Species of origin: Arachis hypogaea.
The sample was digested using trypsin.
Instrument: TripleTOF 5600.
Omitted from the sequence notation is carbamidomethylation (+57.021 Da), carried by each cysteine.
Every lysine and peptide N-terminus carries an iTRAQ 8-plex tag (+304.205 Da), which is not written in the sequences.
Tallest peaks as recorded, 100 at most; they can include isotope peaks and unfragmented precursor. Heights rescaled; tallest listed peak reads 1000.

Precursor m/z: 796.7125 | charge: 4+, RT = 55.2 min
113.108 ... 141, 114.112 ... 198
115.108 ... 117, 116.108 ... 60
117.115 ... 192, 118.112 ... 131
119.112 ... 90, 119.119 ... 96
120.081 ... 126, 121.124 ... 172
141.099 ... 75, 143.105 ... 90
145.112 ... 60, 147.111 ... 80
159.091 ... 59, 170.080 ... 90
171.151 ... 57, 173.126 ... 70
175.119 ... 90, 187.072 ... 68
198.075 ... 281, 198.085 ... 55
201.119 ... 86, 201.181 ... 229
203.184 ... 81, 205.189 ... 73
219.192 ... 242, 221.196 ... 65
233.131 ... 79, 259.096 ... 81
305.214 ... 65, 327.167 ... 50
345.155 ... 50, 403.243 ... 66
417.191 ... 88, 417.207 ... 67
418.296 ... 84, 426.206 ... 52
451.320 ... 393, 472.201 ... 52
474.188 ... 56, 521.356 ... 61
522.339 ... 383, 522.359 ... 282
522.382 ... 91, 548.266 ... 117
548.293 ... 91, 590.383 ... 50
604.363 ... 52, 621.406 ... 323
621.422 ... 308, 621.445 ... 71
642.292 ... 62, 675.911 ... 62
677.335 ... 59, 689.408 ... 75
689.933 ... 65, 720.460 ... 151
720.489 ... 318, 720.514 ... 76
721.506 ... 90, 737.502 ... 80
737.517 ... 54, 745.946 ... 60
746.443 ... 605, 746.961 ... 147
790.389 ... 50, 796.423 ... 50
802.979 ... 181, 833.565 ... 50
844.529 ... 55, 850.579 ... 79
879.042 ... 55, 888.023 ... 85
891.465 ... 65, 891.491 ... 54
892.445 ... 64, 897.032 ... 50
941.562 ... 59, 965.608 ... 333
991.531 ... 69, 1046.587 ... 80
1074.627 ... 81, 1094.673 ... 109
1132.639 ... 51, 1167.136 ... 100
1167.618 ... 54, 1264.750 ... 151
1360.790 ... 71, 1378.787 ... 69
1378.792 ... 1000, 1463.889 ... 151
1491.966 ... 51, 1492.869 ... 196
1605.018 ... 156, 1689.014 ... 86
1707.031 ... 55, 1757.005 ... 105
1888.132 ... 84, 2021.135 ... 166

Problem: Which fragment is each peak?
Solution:
y1	451.320
y2	522.359
y3	621.422
y4	720.489
y5	833.565
y20^2	1167.618
b1	737.517
b2	850.579
b3	965.608
b4	1094.673
b6	1264.750
b7	1378.792
b8^2	746.443
b9^2	802.979
b11^2	897.032
b13	2021.135
b14^2	1046.587
b16^2	1132.639
y8-H2O	1074.627
b7-H2O	1360.790
b10-NH3	1689.014
b10-H2O^2	844.529
b11-H2O^2	888.023
b12-H2O	1888.132
b17-H2O^2	1167.136
internal DA	187.072
intact tag	305.214
reporter	113.108
reporter	114.112
reporter	115.108
reporter	116.108
reporter	117.115
reporter	118.112
reporter	119.112
reporter	119.119

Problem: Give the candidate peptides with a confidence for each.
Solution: KLDELGNLITSLDAGDSIVVAK
Posterior probability: 99%

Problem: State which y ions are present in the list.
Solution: y1, y2, y3, y4, y5 and y20.

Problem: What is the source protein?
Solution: phosphoenolpyruvate carboxylase (Ahy_A03g014768, A0A445DYI0), residues 74 to 95 (shared; other genes: 2).

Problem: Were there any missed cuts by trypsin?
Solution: 1, located after K1.